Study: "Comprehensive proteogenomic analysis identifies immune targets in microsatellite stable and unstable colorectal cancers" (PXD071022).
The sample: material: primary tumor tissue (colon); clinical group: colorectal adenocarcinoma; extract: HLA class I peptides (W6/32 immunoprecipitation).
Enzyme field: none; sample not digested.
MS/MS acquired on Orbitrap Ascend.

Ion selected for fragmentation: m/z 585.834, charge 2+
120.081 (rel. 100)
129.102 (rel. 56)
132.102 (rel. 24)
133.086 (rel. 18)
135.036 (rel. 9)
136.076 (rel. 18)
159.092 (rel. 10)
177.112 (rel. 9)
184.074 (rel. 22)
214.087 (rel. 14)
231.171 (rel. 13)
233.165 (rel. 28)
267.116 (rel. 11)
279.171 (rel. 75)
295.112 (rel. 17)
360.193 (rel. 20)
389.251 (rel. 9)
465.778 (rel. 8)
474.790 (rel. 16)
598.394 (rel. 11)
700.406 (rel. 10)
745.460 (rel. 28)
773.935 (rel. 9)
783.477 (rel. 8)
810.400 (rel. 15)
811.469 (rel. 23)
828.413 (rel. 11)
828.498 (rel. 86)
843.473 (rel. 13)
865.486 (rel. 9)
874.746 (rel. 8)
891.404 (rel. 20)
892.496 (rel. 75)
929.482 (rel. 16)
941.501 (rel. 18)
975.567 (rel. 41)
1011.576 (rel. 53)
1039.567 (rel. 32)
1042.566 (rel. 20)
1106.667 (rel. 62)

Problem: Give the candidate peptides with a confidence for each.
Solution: KLKDIFM[Oxidation]FI [firm]

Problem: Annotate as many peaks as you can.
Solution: 120.08 (imm. F), 828.50 (b7-CH4SO), 892.50 (b7), 279.17 (y2), 1011.58 (a8), 975.57 (b8-CH4SO), 1039.57 (b8), 745.46 (b6), 132.10 (y1), 1042.57 (y8), 929.48 (y7), 598.39 (b5), 865.49 (y7-CH4SO)

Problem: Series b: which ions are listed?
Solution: b5, b6, b7 and b8.

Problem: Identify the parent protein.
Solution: Sister chromatid cohesion protein PDS5 homolog B (PDS5B, Q9NTI5), residues 102 to 110.

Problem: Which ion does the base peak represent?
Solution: That peak, m/z 120.081, is imm. F: the immonium ion of phenylalanine.

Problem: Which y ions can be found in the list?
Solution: y1, y2, y7 and y8.